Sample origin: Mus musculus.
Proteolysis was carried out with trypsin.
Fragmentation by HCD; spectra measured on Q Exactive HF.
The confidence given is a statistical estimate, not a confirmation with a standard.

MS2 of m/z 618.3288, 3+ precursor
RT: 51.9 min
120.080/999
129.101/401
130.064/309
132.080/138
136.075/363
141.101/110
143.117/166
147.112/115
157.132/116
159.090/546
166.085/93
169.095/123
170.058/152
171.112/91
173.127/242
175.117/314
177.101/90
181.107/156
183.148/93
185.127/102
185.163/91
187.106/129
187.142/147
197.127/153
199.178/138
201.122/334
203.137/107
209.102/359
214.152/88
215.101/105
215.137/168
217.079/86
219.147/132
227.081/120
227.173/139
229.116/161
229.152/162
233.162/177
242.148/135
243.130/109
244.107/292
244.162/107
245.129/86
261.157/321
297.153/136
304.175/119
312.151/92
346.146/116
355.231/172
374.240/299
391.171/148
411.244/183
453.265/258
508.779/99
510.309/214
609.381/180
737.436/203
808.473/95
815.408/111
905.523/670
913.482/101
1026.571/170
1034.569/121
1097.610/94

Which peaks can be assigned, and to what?
y1+ 175.117
y3+ 411.244
y4+ 510.309
y5+ 609.381
y6+ 737.436
y7+ 808.473
y8+ 905.523
y8++ 453.265
y9+ 1034.569
b2+ 244.107
b3+ 391.171
y9-H2O++ 508.779
internal-PAQ 297.153
immonium F 120.080
immonium W 159.090

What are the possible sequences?
WGFVESLEPAQVVHVR
Probability: 0.99

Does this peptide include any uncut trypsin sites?
Missed cleavages: none.

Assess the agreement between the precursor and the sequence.
Against the calculated m/z of 618.3283, the error is +0.8 ppm.

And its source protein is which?
Large ribosomal subunit protein mL45 (Mrpl45, Q9D0Q7), residues 183 to 198.